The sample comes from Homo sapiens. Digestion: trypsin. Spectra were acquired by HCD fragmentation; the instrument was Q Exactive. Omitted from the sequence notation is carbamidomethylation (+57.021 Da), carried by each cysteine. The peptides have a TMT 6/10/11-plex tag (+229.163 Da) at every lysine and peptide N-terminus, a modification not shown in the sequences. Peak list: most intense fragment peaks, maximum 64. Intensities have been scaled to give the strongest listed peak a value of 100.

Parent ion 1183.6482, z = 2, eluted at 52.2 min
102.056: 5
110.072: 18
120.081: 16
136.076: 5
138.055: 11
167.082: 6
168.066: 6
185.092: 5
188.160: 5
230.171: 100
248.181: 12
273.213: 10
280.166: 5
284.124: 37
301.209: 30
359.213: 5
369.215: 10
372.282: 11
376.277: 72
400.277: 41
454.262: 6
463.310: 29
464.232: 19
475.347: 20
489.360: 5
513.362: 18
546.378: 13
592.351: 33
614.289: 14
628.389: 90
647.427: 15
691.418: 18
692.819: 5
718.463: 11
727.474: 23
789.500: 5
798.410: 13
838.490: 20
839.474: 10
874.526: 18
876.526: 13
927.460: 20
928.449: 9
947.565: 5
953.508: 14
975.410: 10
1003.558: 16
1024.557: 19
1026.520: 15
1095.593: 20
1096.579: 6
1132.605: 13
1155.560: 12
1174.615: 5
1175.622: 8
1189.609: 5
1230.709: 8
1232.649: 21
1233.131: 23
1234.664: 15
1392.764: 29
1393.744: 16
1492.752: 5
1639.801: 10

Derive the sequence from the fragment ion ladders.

The 2+ precursor at m/z 1183.6482 corresponds to a neutral mass of 2365.282 Da.

y ladder from the C-terminus, baseline water + proton = 19.018:
y1 376.277: +357.259 = K(+229.16)
y2 475.347: +99.070 = V
y3 546.378: +71.031 = A
y4 647.427: +101.049 = T
y5 718.463: +71.036 = A
y6 789.500: +71.037 = A
y7 876.526: +87.026 = S
y8 947.565: +71.039 = A
y? 1234.664: +287.099 = a gap (residues unknown)
y? 1492.752: +258.088 = tentatively E + E
Mass difference, last y ion to MH+: 873.54 = a gap (residues unknown)

b ions, from the N-terminus, starting at a proton (1.007):
b1 301.209: +300.202 = A with the terminal +229.16
b2 400.277: +99.068 = V
b3 513.362: +113.085 = L/I
b4 628.389: +115.027 = D
b6 874.526: +246.137 = a gap that fits F + V (order open)
b7 1003.558: +129.032 = E
b8 1132.605: +129.047 = E
b9 1189.609: +57.004 = G

Joining the ladders at b 1189.609 and y 947.565: 230.12 = a gap that fits M + V (order open)

So far the sequence reads AVLD[gap 246.137]EEG[gap 230.12]ASAATAVK, with masses in place of the unread parts. L stands for leucine or isoleucine, which have the same mass.

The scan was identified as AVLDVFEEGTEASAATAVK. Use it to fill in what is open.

The gap of 246.137 is VF, calculated 246.137.
The gap of 230.12 is TE, calculated 230.090.
Total: 2365.278 Da calculated, 2365.282 Da from the precursor.

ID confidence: confident
Fragment ions:
102.056 → imm(E)
120.081 → imm(F)
230.171 → whole tag
273.213 → a1
301.209 → b1
372.282 → a2
376.277 → y1
400.277 → b2
475.347 → y2
513.362 → b3
546.378 → y3
628.389 → b4
647.427 → y4
718.463 → y5
789.500 → y6
874.526 → b6
876.526 → y7
927.460 → y16²⁺
947.565 → y8
1003.558 → b7
1024.557 → y18-H2O²⁺
1132.605 → b8
1189.609 → b9
1234.664 → y11
1492.752 → y13